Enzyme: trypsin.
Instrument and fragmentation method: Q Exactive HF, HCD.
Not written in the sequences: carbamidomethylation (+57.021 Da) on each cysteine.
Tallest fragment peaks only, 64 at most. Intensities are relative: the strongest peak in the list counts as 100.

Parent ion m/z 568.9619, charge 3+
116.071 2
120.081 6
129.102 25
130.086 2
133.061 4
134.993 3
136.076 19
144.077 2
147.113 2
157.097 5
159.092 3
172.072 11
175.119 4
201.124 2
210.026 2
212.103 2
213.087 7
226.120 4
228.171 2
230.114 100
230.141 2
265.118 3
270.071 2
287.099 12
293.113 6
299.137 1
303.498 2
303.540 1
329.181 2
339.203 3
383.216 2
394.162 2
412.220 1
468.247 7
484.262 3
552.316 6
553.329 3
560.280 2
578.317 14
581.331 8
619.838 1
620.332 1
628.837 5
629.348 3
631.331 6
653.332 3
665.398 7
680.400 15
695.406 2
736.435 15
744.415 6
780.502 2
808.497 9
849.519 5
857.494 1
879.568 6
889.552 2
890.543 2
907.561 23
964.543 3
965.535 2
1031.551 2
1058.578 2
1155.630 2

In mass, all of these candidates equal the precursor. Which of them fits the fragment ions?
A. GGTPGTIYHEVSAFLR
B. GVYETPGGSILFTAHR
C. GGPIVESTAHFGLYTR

B fits best.

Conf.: secure, 99%
Fragment assignments:
129.102: a2
136.076: immonium Y
578.317: y11++
631.331: y5
744.415: y6
120.081: immonium F
157.097: b2
628.837: y12++
175.119: y1
484.262: y4
1155.630: y11
1058.578: y10
383.216: y3
394.162: internal YET
212.103: internal PGG
619.838: y12-H2O++
857.494: y7
299.137: internal PGGS
412.220: internal PGGSI
620.332: y12-NH3++